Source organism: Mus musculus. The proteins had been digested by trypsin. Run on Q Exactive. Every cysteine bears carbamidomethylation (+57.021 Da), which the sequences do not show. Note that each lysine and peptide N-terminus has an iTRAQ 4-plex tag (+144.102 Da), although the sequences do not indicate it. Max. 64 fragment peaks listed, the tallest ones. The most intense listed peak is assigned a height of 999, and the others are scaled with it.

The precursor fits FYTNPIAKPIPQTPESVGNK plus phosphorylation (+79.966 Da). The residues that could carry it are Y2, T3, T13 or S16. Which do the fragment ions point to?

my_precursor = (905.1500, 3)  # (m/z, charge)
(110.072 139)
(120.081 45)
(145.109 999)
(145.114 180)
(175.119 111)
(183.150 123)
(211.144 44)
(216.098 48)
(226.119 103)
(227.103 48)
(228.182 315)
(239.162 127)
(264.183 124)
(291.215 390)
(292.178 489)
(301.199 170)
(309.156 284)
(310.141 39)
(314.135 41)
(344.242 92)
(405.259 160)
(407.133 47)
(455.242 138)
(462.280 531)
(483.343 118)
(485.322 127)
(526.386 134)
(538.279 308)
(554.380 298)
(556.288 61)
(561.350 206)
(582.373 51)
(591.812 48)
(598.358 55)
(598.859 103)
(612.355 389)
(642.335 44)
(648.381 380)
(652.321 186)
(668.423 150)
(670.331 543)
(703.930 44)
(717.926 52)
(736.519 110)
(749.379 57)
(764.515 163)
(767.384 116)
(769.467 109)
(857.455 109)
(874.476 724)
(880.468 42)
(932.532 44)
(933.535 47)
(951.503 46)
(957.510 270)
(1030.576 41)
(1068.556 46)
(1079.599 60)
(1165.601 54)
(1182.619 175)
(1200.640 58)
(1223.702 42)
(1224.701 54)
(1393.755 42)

The site is T13, and the peptide is written FYTNPIAKPIPQT[Phospho]PESVGNK. The ion evidence from y5 at 648.381 and y7 at 874.476 matches a modified T13 and not a modification on S16. For b8^2 at 612.355, b4 at 670.331 and b5 at 767.384, T13 gives a match and placement on T3 gives none. Agreement with b2 at 455.242, b8^2 at 612.355 and b4 at 670.331 is found for T13 but not for Y2.

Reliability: near certain, 99%
Explained peaks: whole tag 145.109; y7 874.476; b4 670.331; y3 462.280; b1 292.178; y1 291.215; b8^2 612.355; y5 648.381; b3-H2O 538.279; internal PIAK 554.380; y8-H3PO4 957.510; y4 561.350; b4-H2O 652.321; y10-H3PO4 1182.619; internal PIAKPI 764.515; y2 405.259; b2 455.242; a1 264.183; internal PI-CO 183.150; internal KPI 483.343; b5 767.384; y7-NH3 857.455; internal PQ 226.119; internal AK 344.242; b3 556.288; b5-H2O 749.379; b8 isotope 1224.701; internal PE 227.103; y10-H3PO4^2 591.812; internal TN 216.098; internal PQT[Phospho] 407.133; b7 951.503; F immonium 120.081; internal PI 211.144; a4 642.335; b6 880.468; b8 1223.702; internal PES 314.135